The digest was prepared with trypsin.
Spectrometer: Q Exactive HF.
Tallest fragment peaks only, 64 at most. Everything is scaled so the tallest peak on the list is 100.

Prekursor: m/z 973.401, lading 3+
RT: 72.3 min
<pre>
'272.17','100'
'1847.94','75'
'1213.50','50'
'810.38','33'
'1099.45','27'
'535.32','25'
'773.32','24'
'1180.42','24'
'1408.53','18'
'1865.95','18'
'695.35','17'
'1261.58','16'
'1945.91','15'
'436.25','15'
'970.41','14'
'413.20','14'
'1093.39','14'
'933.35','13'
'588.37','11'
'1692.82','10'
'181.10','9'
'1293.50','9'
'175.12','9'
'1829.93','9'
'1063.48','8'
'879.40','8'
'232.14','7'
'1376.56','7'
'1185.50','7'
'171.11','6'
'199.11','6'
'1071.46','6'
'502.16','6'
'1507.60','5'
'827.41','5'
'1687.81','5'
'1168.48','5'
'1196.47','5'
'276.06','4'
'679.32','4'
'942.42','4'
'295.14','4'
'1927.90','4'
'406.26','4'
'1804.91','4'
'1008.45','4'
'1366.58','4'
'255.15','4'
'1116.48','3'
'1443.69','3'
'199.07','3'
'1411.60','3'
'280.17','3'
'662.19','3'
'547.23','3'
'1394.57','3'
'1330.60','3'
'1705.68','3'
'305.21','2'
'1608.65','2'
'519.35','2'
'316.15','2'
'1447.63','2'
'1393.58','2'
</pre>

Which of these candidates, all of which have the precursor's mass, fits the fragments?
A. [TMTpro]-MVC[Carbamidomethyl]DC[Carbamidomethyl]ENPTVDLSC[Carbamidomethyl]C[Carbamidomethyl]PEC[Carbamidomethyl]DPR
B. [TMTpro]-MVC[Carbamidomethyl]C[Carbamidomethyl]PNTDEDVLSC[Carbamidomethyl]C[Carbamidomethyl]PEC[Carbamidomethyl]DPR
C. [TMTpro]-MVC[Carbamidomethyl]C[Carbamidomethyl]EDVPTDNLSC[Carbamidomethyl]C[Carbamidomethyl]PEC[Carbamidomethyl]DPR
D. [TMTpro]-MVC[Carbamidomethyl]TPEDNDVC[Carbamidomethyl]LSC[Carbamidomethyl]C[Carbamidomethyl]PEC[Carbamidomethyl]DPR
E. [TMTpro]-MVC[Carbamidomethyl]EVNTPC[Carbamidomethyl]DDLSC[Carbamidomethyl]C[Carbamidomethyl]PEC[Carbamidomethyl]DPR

Select A ([TMTpro]-MVC[Carbamidomethyl]DC[Carbamidomethyl]ENPTVDLSC[Carbamidomethyl]C[Carbamidomethyl]PEC[Carbamidomethyl]DPR). The b and y ions that match come to 20 for A, 13 for B, 12 for C, 12 for D and 12 for E.

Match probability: 99%
What each peak is:
171.11: internal PT-CO
175.12: y1
181.10: internal PT-H2O
199.11: internal PT
255.15: y2-NH3
272.17: y2
276.06: internal C[Carbamidomethyl]D
305.21: cleaved tag
316.15: internal TVD
413.20: internal PTVD
436.25: b1
502.16: internal PEC[Carbamidomethyl]D
535.32: b2
547.23: y4
695.35: b3
773.32: y6
810.38: b4
933.35: y7
942.42: a5
970.41: b5
1071.46: a6
1093.39: y8
1099.45: b6
1180.42: y9
1185.50: a7
1196.47: b7-NH3
1213.50: b7
1293.50: y10
1393.58: b9-H2O
1394.57: b9-NH3
1408.53: y11
1411.60: b9
1507.60: y12
1608.65: y13
1705.68: y14